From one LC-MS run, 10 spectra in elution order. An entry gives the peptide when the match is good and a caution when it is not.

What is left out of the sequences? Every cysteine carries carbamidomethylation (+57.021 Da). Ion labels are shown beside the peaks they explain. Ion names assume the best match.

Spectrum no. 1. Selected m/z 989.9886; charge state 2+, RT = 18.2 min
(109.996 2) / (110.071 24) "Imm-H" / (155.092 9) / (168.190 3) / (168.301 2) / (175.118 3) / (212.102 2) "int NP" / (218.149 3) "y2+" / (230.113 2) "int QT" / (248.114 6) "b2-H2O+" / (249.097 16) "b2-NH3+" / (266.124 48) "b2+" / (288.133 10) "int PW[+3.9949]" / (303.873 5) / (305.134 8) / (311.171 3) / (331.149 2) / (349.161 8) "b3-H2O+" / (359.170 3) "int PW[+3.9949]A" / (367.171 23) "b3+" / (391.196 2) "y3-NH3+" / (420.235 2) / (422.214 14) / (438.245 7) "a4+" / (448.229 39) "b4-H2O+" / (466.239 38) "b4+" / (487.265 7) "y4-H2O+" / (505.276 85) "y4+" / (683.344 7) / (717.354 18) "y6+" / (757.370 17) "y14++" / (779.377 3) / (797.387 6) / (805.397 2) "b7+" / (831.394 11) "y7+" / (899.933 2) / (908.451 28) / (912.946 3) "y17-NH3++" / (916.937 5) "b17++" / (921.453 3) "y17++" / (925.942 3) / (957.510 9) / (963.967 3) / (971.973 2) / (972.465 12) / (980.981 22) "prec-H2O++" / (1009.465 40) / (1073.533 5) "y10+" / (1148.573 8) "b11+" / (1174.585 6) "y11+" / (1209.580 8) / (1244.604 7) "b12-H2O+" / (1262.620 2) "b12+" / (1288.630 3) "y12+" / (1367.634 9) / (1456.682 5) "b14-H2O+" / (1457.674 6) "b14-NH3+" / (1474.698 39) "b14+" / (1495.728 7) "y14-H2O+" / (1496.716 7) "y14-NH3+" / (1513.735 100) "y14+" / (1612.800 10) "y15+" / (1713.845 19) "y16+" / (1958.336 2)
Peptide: HQTVPQNTGGKNPDPW[+3.9949]AK
P(correct): 0.90

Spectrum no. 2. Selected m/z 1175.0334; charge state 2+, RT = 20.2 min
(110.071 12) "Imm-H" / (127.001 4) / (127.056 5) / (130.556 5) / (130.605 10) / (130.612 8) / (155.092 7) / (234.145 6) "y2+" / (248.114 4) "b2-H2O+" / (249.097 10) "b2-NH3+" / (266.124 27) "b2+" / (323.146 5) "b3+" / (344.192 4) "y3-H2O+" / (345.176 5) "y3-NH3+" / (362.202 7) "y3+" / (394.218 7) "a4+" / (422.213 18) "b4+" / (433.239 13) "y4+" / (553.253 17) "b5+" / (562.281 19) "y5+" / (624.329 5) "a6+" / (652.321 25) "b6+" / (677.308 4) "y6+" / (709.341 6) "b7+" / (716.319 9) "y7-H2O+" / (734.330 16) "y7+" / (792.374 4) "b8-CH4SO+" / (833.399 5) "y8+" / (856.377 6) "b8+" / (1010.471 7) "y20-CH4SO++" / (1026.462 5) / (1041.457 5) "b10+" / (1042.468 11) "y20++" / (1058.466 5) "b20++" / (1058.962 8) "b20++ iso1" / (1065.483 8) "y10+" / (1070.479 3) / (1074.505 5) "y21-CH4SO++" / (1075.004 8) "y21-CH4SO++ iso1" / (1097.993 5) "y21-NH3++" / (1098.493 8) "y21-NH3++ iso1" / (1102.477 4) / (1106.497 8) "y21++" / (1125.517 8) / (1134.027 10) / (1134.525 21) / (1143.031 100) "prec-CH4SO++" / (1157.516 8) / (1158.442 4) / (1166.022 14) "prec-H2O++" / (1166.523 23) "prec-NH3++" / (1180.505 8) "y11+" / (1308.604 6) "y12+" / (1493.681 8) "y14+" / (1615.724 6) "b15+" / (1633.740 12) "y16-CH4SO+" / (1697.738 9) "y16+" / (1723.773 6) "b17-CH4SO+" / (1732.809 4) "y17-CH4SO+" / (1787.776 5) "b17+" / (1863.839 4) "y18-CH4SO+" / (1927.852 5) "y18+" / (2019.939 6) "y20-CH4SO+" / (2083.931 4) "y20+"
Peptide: HQGVMVGM[+15.9949]GQKDS[-18.0106]YVGDEAQSK
P(correct): 0.65
Could also be: HQGVMVGM[+15.9949]GQKD[-18.0106]SYVGDEAQSK (confidence 0.20); something unlisted (confidence 0.15)

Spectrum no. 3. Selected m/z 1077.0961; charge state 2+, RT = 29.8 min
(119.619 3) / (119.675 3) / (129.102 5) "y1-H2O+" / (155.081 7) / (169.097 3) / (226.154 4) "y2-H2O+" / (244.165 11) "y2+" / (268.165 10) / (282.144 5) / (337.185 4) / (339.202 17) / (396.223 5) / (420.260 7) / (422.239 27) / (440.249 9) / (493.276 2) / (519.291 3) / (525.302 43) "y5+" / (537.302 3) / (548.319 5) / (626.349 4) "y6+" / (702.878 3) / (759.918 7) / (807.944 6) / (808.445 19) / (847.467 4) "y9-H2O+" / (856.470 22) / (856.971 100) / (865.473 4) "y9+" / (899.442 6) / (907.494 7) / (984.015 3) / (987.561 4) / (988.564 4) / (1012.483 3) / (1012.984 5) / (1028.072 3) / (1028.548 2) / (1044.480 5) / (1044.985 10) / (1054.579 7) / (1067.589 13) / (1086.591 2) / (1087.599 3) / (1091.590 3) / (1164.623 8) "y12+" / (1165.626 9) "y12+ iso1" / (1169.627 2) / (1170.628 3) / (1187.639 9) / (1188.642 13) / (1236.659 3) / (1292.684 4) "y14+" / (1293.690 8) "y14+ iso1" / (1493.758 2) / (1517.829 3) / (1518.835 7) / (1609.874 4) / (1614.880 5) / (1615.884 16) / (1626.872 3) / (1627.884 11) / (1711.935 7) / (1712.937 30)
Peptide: GGLATPPHKGAPTTPAATPPSPK isolated at M+2
P(correct): 0.75
Could also be: something unlisted (confidence 0.25)

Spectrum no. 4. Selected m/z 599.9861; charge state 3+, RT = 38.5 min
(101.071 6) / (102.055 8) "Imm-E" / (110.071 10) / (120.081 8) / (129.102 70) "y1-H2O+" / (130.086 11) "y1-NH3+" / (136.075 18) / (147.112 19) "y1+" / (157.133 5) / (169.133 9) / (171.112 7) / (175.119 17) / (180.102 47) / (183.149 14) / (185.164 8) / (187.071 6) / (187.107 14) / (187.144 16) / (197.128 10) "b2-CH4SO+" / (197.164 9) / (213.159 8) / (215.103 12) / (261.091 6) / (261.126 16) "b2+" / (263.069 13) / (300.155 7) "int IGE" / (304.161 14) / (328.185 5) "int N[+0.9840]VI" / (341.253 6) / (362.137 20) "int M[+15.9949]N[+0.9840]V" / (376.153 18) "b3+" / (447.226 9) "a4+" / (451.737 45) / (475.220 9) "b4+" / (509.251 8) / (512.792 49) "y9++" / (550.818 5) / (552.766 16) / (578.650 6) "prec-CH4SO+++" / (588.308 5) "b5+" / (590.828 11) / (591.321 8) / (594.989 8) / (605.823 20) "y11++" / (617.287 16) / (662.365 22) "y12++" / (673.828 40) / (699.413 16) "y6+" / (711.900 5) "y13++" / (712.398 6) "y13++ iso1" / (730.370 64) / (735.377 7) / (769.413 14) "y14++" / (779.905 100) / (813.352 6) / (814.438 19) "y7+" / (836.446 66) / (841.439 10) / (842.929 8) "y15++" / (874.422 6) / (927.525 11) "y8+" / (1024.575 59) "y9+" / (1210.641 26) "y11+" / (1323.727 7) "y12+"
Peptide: IM[+15.9949]N[+0.9840]VIGEPIDERGPIK
P(correct): 0.99

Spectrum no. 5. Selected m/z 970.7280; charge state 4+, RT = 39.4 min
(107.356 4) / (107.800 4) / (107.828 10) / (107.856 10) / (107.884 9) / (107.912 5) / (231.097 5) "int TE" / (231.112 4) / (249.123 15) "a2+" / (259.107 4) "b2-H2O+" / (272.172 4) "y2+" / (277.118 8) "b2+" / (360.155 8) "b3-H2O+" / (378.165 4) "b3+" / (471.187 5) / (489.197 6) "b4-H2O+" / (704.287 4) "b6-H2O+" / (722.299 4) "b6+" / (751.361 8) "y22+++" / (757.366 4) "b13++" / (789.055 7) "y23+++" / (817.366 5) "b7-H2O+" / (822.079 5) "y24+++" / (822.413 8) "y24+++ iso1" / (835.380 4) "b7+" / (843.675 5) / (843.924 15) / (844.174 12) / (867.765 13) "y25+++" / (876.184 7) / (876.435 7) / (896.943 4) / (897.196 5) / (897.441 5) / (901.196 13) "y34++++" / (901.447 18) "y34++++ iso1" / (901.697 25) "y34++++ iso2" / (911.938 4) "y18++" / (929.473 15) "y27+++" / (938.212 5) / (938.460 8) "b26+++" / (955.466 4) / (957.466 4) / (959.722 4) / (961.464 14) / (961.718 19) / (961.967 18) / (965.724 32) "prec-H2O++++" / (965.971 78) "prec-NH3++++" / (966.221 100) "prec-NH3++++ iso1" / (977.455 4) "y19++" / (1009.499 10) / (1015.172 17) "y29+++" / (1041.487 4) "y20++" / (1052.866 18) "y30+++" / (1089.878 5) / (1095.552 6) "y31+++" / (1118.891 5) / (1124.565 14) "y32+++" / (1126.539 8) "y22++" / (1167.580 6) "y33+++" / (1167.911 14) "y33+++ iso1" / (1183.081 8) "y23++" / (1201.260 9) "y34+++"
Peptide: EFTESQLQEGKHVIGLQMGSNRGASQAGMTGYGRPR isolated at M+2
P(correct): 0.90

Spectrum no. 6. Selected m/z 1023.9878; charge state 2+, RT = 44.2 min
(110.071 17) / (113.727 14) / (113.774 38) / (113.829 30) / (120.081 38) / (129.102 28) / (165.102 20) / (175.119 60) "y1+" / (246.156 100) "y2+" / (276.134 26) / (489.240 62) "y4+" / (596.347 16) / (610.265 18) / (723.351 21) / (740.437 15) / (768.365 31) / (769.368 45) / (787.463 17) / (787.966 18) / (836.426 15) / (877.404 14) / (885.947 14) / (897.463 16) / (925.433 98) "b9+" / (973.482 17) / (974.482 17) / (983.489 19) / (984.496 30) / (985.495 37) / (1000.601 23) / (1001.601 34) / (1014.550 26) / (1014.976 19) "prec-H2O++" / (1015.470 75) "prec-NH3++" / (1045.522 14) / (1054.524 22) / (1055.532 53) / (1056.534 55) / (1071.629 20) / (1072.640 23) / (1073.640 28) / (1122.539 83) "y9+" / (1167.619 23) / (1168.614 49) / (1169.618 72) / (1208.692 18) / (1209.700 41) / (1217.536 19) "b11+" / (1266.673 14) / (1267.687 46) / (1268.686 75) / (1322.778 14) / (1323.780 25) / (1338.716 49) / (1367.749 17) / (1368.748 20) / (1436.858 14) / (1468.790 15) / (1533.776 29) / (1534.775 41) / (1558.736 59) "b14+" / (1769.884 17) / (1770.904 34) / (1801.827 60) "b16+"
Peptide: RAEDGSVID[-18.0106]YELIDQDAR
P(correct): 0.15
Could also be: RAED[-18.0106]GSVIDYELIDQDAR (confidence 0.15); something unlisted (confidence 0.70)

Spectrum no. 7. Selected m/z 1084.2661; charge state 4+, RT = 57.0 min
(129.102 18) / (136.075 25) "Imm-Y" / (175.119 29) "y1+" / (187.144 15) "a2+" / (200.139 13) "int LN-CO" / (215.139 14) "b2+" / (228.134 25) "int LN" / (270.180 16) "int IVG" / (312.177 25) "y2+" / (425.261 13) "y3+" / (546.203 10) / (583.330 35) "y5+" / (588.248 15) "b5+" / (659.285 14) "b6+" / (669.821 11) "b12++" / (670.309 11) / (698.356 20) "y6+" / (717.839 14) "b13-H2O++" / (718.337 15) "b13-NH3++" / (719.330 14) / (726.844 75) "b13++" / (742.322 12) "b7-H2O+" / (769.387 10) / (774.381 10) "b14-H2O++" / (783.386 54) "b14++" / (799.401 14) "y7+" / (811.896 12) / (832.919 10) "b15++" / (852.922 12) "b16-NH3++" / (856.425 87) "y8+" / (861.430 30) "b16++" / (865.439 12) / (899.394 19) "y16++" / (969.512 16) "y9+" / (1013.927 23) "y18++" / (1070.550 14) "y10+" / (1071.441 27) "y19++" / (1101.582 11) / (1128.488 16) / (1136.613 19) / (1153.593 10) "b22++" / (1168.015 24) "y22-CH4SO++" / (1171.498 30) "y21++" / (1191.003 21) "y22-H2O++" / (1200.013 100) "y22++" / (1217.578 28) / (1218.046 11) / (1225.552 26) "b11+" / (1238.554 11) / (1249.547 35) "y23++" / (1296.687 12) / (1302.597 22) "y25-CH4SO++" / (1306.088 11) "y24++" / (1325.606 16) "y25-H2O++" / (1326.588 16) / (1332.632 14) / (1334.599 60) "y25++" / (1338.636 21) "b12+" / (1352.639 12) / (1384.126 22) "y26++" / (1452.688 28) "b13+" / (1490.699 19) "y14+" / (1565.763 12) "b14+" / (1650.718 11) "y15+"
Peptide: ITDEEATKSSYLNIVGLVGSIDNDFCGTDM[+15.9949]TIGTDSALHR isolated at M+2
P(correct): 0.99

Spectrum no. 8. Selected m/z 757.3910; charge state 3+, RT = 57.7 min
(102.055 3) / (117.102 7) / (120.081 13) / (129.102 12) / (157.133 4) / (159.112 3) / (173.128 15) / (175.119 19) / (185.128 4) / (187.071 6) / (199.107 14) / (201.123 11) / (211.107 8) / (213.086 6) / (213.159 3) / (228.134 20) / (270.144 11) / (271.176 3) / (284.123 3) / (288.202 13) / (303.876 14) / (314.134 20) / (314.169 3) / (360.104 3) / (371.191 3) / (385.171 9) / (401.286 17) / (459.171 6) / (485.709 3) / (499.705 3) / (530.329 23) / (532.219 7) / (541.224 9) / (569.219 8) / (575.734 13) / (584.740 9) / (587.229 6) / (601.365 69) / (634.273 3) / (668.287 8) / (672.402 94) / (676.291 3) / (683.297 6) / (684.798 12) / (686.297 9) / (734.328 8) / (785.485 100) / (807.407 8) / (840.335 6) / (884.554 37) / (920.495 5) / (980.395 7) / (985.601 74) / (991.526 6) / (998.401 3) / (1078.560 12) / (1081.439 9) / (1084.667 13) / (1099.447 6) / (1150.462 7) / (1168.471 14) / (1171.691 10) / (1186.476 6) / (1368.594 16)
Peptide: unknown

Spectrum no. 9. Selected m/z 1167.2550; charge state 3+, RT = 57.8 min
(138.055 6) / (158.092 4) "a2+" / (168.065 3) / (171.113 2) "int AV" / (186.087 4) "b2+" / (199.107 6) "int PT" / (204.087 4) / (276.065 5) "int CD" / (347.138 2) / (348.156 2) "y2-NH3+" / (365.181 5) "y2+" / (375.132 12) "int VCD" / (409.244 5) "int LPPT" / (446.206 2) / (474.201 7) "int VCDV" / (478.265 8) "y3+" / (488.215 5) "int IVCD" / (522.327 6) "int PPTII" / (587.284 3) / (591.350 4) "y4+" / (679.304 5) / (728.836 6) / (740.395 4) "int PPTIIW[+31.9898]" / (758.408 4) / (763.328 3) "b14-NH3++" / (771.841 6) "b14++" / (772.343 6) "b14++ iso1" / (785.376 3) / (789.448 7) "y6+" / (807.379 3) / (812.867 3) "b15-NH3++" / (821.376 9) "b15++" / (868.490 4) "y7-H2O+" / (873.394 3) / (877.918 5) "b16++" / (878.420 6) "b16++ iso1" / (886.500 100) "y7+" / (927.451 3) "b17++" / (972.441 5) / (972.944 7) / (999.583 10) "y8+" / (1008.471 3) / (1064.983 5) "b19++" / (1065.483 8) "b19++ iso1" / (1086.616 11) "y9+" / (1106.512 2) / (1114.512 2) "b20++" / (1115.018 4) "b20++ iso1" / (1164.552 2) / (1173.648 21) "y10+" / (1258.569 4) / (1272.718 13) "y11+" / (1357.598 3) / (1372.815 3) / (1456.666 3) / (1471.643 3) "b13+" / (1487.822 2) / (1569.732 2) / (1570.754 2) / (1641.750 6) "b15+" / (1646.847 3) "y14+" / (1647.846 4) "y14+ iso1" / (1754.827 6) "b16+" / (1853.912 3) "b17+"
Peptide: NAPTPQEFREGEDAVIVCDVVSSLPPTIIW[+31.9898]K
P(correct): 0.90

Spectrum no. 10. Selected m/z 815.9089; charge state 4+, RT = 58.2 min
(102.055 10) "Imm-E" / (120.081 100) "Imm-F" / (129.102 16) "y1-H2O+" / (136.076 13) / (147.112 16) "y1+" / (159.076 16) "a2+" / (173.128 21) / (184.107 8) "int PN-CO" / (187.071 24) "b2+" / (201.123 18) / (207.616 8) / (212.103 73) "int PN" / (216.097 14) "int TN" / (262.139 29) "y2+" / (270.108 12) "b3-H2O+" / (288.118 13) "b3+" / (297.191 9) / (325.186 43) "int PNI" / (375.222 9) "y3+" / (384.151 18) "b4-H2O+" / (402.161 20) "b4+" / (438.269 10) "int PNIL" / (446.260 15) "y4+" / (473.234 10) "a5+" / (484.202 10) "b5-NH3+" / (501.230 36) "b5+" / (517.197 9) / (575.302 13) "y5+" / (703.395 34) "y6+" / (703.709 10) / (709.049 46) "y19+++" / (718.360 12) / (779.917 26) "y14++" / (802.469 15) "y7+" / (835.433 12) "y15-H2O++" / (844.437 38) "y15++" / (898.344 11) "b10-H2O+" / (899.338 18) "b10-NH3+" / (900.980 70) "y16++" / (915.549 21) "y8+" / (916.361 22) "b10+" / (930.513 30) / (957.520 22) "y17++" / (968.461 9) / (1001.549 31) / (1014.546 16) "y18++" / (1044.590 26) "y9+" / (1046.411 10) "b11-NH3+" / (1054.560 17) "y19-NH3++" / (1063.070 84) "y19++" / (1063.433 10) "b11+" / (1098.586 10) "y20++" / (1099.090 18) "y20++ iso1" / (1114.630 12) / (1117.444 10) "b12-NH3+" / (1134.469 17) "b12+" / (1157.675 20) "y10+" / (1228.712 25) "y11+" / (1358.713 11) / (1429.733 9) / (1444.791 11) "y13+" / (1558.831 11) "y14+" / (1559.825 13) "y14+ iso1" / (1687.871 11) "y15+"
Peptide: DATNVGDEGGFAPNILENSEALELVKEAIDK isolated at M+2
P(correct): 0.99

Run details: The sample was obtained from Homo sapiens. Protease: trypsin. Note that the data were acquired on Q Exactive with HCD fragmentation.